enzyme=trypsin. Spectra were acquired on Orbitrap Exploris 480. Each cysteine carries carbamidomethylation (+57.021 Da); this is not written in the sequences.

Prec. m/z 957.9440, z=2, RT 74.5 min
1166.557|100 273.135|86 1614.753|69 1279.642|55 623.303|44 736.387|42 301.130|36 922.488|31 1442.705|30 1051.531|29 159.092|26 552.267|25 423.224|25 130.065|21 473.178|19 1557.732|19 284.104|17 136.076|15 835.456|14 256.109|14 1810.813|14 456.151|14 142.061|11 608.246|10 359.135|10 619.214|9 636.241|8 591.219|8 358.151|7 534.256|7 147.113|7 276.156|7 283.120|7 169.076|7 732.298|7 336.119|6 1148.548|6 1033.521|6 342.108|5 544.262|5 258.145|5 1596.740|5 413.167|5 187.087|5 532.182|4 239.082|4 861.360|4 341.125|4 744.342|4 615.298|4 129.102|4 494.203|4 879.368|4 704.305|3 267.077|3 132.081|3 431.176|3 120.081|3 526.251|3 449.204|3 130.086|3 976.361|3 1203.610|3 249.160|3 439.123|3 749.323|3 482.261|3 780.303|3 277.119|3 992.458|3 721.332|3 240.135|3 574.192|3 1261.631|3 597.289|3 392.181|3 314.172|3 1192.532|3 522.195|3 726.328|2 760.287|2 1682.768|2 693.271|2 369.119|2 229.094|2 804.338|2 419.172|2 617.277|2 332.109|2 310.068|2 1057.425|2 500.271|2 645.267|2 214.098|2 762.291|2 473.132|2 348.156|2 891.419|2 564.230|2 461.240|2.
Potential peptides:
1. NWGDYIDESVLAEFEK (prob. 0.99)
PTMs: none; Theoretical neutral mass: 1913.8683 Da; Precursor error: +2.7 ppm; Cleavages seen: 14 of 15; Observed mass: 1913.873 Da
Fragment assignments: 120.081 immonium F; 129.102 y1-H2O; 130.086 y1-NH3; 136.076 immonium Y; 147.113 y1; 159.092 immonium W; 258.145 y2-H2O; 273.135 a2; 276.156 y2; 277.119 EF internal; 283.120 b2-H2O; 284.104 b2-NH3; 301.130 b2; 314.172 LAE internal; 332.109 DES internal; 336.119 GDY internal; 341.125 b3-NH3; 348.156 AEF internal; 358.151 b3; 359.135 WGD internal; 392.181 DYI internal; 423.224 y3; 431.176 DESV internal; 449.204 GDYI internal; 456.151 b4-NH3; 461.240 LAEF internal; 473.178 b4; 522.195 WGDY internal; 534.256 y4-H2O; 552.267 y4; 608.246 a5; 619.214 b5-NH3; 623.303 y5; 636.241 b5; 721.332 a6; 732.298 b6-NH3; 736.387 y6; 749.323 b6; 835.456 y7; 922.488 y8; 976.361 b8-NH3; 1033.521 y9-H2O; 1051.531 y9; 1148.548 y10-H2O; 1166.557 y10; 1261.631 y11-H2O; 1279.642 y11; 1442.705 y12; 1557.732 y13; 1596.740 y14-H2O; 1614.753 y14